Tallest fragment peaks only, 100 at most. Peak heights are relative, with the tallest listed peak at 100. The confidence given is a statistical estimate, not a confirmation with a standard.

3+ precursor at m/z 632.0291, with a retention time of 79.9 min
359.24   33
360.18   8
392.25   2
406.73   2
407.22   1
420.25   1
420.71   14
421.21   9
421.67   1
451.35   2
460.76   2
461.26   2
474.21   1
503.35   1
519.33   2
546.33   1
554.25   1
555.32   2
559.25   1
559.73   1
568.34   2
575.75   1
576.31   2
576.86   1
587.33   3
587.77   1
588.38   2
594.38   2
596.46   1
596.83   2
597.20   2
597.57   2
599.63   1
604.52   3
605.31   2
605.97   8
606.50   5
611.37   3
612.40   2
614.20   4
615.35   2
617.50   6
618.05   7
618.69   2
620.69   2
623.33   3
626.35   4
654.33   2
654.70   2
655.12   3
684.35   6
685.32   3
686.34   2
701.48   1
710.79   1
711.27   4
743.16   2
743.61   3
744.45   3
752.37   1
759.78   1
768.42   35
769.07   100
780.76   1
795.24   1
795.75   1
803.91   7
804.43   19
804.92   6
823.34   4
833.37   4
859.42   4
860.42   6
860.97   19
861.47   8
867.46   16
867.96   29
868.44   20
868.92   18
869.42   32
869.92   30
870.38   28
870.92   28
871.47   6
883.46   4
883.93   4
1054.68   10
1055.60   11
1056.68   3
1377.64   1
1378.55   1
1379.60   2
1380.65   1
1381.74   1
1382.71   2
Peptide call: [TMTpro]-SYERPLTGVIDALR
Confidence in the match: 99%
Lower-ranked matches: none
Formula: C78[13C]7H141N21[15N]2O25
Precursor error: +0.5 ppm
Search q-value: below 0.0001
From protein: 3-phosphoshikimate 1-carboxyvinyltransferase (aroA, A0A291QFR3)
Measured neutral mass: 1893.065 Da
Order not shown by the fragments: S1-E3, P5-V9, I10-D11
Peak labels:
359.24: y3
360.18: y3 13C
420.71: b4++
587.33: y5
605.97: y11++
654.33: b9++
684.35: b3
685.32: b3 13C
768.42: b11++
804.43: b12++
823.34: b4-NH3
860.97: b13++
1054.68: y10

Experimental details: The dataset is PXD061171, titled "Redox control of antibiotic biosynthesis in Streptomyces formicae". Sample origin: Streptomyces formicae. Sample details: material: whole-cell biomass; medium: SFM agar; time: 5 days growth. The protease used was trypsin. Run on Orbitrap Eclipse, fragmented with CID. The fragment scans are low resolution (about ±0.5 m/z).